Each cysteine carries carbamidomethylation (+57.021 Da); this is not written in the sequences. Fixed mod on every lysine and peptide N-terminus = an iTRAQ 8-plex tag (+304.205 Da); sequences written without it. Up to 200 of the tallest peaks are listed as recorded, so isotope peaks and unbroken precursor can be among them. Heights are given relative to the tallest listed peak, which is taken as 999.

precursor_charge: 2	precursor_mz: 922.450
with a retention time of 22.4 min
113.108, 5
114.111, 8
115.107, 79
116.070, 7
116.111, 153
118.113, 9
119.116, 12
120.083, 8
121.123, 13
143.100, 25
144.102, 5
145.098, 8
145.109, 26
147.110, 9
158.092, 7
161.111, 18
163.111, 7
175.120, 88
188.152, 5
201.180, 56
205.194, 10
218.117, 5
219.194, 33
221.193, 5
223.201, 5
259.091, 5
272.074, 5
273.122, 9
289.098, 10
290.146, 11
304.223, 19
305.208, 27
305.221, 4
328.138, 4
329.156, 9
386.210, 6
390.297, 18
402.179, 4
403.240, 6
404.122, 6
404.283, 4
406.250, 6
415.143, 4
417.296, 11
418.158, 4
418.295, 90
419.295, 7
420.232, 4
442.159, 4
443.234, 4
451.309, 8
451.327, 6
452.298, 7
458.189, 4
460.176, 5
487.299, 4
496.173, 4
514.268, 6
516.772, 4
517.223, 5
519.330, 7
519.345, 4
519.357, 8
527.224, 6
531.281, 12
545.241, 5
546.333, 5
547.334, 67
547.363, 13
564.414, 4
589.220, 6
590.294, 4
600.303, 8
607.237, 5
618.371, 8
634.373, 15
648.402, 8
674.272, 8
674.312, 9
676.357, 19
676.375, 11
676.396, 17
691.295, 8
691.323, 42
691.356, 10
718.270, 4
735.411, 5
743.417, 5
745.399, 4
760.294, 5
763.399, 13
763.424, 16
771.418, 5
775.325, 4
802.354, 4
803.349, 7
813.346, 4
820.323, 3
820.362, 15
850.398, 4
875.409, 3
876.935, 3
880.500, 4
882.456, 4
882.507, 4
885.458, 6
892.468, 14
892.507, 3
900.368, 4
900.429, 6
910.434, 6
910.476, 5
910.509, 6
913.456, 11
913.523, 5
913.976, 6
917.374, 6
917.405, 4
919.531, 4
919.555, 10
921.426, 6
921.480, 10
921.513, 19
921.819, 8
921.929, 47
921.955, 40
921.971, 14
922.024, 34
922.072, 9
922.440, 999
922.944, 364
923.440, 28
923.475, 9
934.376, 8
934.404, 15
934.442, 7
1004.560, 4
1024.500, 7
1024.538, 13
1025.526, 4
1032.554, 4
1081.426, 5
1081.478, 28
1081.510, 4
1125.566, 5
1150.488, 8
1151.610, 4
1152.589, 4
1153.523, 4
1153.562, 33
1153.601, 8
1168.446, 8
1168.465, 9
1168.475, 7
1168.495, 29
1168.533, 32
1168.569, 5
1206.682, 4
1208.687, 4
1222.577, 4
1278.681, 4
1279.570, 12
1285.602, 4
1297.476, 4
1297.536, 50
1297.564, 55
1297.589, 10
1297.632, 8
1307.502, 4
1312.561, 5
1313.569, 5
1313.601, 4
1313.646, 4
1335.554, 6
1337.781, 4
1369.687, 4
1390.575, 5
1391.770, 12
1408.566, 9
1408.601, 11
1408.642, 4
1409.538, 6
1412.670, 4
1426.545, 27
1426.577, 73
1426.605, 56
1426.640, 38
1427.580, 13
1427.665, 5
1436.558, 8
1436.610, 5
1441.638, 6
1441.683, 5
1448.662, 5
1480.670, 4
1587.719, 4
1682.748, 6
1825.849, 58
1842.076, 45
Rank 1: LEESFNECQLDR
Posterior probability: 0.99
Modifications: only the fixed ones
Molecular formula: C70[13C]7H122N21[15N]O28S
Monoisotopic mass: 1842.8725 Da
Intensity explained: 63%
Bonds covered: 11 of 11
Neutral mass: 1842.885 Da
Explained peaks: parent++ 922.44, parent++ iso1 922.94, tag reporter 116.11, b1 418.30, y1 175.12, tag reporter 115.11, y11 1426.58, b2 547.33, y10 1297.54, y5 691.32, b7 1153.56, y9 1168.50, y8 1081.48, parent++ iso2 923.44, whole tag 305.21, a1 390.30, b4 763.42, y7 934.40, y6 820.36, b5-H2O 892.47, y11 iso1 1427.58, b6 1024.54, y4 531.28, tag reporter 119.12, y2 290.15, b3 676.38, parent-H2O++ 913.46, internal CQ 289.10, y11-H2O 1408.57, tag reporter 118.11, y2-NH3 273.12, y9-H2O 1150.49, tag reporter 114.11, y1-NH3 158.09, y6-NH3 803.35, b1 iso1 419.30, y11-NH3 1409.54, internal NEC 404.12, y7-NH3 917.37, y3-NH3 386.21, y4-NH3 514.27, b9 1441.64, internal EE 259.09, b5 910.48, tag reporter 113.11, a7 1125.57, a4 735.41, b4-H2O 745.40, a8 1285.60, y6-H2O 802.35, a2 519.35, b8 1313.60, internal CQL 402.18

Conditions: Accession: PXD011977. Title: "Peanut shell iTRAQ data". The sample originates from Arachis hypogaea. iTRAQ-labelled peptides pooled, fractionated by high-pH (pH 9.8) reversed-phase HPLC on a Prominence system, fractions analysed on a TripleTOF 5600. Sample details: run type: fraction series; material: shell; extract: high-pH reversed-phase peptide fraction; itraq channels: mixed treatment conditions. The digesting enzyme was trypsin. Measurements were performed with TripleTOF 5600 as the instrument.